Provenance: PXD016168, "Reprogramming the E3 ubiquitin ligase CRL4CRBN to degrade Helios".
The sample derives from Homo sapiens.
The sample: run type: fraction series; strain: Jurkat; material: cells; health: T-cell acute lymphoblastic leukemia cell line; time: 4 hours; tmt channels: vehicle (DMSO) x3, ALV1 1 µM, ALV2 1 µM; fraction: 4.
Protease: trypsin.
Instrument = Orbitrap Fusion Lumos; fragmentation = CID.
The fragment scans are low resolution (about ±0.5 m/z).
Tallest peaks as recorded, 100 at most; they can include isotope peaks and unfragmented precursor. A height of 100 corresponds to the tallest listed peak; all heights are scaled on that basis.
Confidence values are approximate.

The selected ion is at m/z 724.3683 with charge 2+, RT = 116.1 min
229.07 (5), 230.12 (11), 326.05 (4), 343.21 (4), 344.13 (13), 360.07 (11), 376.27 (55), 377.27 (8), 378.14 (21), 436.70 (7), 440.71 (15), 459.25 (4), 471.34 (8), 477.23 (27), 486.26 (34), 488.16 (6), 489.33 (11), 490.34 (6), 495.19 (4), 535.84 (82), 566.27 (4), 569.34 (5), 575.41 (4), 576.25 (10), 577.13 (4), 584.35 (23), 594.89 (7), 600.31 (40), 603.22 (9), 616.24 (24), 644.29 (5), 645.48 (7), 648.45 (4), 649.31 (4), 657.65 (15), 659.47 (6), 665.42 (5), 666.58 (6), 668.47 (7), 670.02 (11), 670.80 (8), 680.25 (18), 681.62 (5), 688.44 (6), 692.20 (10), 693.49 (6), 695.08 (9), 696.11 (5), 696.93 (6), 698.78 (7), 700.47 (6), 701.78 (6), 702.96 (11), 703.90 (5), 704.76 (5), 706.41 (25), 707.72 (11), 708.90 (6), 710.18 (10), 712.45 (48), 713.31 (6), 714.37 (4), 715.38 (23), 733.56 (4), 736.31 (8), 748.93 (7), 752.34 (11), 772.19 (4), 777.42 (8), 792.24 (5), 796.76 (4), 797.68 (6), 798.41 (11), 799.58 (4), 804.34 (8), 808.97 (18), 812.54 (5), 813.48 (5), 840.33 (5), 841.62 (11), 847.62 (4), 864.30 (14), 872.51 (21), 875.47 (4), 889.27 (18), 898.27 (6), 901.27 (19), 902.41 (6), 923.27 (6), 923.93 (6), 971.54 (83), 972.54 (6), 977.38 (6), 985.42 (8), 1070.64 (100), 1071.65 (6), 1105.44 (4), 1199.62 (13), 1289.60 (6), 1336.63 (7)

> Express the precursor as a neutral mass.
1446.722 Da. Working: subtract the proton mass 1.00728 from the m/z, then multiply by 2.

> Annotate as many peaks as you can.
b1 343.21; y3-H2O 360.07; y3 378.14; y4-H2O 459.25; b2 471.34; y4 477.23; y5 576.25; y5 M+1 577.13; b3 584.35; b4 712.45; b4 M+1 713.31; p-H2O 2+ 715.38; y6 736.31; y7 864.30; b5 872.51; b6 971.54; b6 M+1 972.54; y8 977.38; b7 1070.64; b7 M+1 1071.65; y9 1105.44; b8 1199.62

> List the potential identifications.
(tmt)-LQIQC(cam)VVEDD
P(correct): 99%

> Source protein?
Elongation factor 1-delta (EEF1D, P29692), residues 243 to 252; it is shared, with other genes numbering 1.

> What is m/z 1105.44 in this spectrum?
Assignment for m/z 1105.44: y9, i.e. the last 9 residues (QIQCVVEDD), charge 1+.

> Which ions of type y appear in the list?
y3, y4, y5, y6, y7, y8 and y9.